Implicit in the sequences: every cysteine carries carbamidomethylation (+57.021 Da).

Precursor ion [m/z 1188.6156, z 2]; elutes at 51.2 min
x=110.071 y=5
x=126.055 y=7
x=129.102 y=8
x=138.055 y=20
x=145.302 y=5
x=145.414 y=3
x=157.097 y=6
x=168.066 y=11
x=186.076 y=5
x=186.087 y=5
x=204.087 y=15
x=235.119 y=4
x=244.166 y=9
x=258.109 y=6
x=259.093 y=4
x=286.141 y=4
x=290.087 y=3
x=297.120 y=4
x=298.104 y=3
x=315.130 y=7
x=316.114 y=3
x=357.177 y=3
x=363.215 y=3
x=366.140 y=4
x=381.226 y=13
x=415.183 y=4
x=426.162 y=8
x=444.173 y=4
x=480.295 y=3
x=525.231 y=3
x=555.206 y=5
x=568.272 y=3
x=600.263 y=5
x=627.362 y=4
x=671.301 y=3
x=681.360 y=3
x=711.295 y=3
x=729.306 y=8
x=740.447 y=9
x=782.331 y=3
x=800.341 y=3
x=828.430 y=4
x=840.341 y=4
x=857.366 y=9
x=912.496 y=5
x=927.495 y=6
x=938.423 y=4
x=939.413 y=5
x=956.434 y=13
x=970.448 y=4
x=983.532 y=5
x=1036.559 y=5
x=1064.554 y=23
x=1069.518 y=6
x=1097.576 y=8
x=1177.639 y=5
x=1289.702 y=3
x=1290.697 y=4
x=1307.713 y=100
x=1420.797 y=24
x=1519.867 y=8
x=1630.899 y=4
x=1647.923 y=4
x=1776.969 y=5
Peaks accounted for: y2 +PK = 244.166, y3 +H = 381.226, y4 +V = 480.295, y5 +F = 627.362, y6 +L = 740.447, y8 +GD = 912.496, y9 +A = 983.532, y10 +N = 1097.576, y12 +PI = 1307.713, y13 +I = 1420.797, y14 +V = 1519.867, y15 +Q = 1647.923, y16 +E = 1776.969, b2 +GV = 157.097, b3 +E = 286.141, b4 +E = 415.183, b6 +GQ = 600.263, b7 +E = 729.306, b8 +Q = 857.366, b9 +V = 956.434, b10 +I = 1069.518, y3-H2O = 363.215, y12-H2O = 1289.702, y12-NH3 = 1290.697, y15-NH3 = 1630.899, b7-H2O = 711.295, b8-NH3 = 840.341, b9-H2O = 938.423, b9-NH3 = 939.413, a2 = 129.102, int GQ = 186.087, int HP = 235.119, int QE = 258.109, int EE = 259.093, int EGQ-H2O = 297.120, int EEG-H2O = 298.104, int EGQ = 315.130, int EEG = 316.114, int EQV = 357.177, int EEGQ = 444.173, int PINAGD = 568.272, Imm-H = 110.071
Interpretation: GVEEGQEQVIPINAGDLFVHPK
How sure: 0.99
PTMs: none; Molecular formula: C106H166N28O34; Protein match: Chymotrypsin-like elastase family member 3B (Cela3b, Q9CQ52); Organism: Mus musculus; Observed mass: 2375.217 Da; Order not fixed by the main ion series: G1-V2, G5-Q6, P11-I12, G15-D16, P21-K22

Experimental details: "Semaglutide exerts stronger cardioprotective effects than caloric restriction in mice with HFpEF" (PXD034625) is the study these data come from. Species of origin: Mus musculus. The sample: material: blood plasma. enzyme=trypsin. Fragmented by HCD.